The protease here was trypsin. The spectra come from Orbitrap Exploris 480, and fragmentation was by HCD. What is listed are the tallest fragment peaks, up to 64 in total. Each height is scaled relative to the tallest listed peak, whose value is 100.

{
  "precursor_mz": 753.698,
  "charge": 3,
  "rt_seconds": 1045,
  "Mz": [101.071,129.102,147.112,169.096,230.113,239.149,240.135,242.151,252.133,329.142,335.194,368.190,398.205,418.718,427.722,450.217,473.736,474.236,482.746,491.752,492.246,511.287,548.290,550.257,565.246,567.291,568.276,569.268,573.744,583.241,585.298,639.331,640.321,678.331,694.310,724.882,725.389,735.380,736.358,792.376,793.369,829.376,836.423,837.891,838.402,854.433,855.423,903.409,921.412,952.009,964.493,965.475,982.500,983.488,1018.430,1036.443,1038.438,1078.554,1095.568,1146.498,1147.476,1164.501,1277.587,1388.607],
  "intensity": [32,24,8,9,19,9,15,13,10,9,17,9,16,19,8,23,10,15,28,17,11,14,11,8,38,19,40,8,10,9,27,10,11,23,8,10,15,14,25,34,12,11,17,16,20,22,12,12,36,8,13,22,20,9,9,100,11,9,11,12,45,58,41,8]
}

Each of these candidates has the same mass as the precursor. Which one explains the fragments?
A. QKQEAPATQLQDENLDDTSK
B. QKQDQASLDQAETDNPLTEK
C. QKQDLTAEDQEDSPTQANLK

Option A.

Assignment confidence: 99%
Peak identities:
  101.07 a1
  129.10 y1-H2O
  147.11 y1
  169.10 int(AP)
  230.11 int(TQ)
  239.15 b2-H2O
  240.14 b2-NH3
  242.15 int(QL)
  335.19 y3
  368.19 b3-NH3
  398.21 int(PATQ)
  418.72 b8-H2O²⁺
  427.72 b8²⁺
  450.22 y4
  482.75 b9-H2O²⁺
  491.75 b9²⁺
  511.29 int(PATQL)
  548.29 b10²⁺
  565.25 y5
  567.29 b5-H2O
  568.28 b5-NH3
  573.74 y10-H2O²⁺
  585.30 b5
  678.33 y6
  694.31 y12-H2O²⁺
  735.38 b7-H2O
  736.36 b7-NH3
  792.38 y7
  829.38 y15-NH3²⁺
  836.42 b8-H2O
  837.89 y15²⁺
  854.43 b8
  903.41 y8-H2O
  921.41 y8
  964.49 b9-H2O
  965.48 b9-NH3
  982.50 b9
  1018.43 y9-H2O
  1036.44 y9
  1078.55 b10-NH3
  1095.57 b10
  1146.50 y10-H2O
  1147.48 y10-NH3
  1164.50 y10
  1277.59 y11
  1388.61 y12-NH3